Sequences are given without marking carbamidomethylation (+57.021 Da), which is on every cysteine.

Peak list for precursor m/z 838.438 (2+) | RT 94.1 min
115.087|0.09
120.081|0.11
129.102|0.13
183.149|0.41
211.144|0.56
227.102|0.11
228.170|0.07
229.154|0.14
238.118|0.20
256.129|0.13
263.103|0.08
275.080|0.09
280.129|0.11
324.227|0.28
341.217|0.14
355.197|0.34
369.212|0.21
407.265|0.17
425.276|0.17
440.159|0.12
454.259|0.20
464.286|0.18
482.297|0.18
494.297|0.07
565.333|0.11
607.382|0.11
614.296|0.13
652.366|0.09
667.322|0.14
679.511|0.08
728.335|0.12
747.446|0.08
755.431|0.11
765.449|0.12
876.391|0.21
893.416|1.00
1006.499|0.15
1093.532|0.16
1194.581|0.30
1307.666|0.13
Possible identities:
1. GTPLLTSLPEKVCNF [0.99]
Mods: only the fixed ones | Calculated mass: 1674.8651 Da | Intensity explained: 84% | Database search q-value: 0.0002 | Stretches of unproven order: G1-P3, P9-E10, K11-V12, N14-F15
Annotated peaks: imm. F at 120.08 | internal-PL-28 at 183.15 | internal-PL at 211.14 | internal-PE at 227.10 | internal-KV at 228.17 | b3-18 at 238.12 | b3 at 256.13 | y2-17 at 263.10 | internal-CN at 275.08 | y2 at 280.13 | internal-PLL at 324.23 | a4 at 341.22 | internal-PEK at 355.20 | b4 at 369.21 | internal-TPLL at 425.28 | y3 at 440.16 | b5-18 at 464.29 | b5 at 482.30 | b6-18 at 565.33 | internal-PEKVC at 614.30 | b7-18 at 652.37 | y5 at 667.32 | internal-PEKVCN at 728.34 | b8-18 at 765.45 | y7-17 at 876.39 | y7 at 893.42 | y8 at 1006.50 | y9 at 1093.53 | y10 at 1194.58 | y11 at 1307.67

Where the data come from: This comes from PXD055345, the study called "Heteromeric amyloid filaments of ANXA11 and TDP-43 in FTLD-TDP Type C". Sampled organism(s): Homo sapiens. Conditions of this sample: material: prefrontal cortex, sarkosyl-insoluble filament extract; clinical group: FTLD-TDP type C; extract: sarkosyl-insoluble, chymotrypsin digest; fraction: 1. Protein cleavage by chymotrypsin. Mass spectrometer Q Exactive Plus, fragmentation HCD.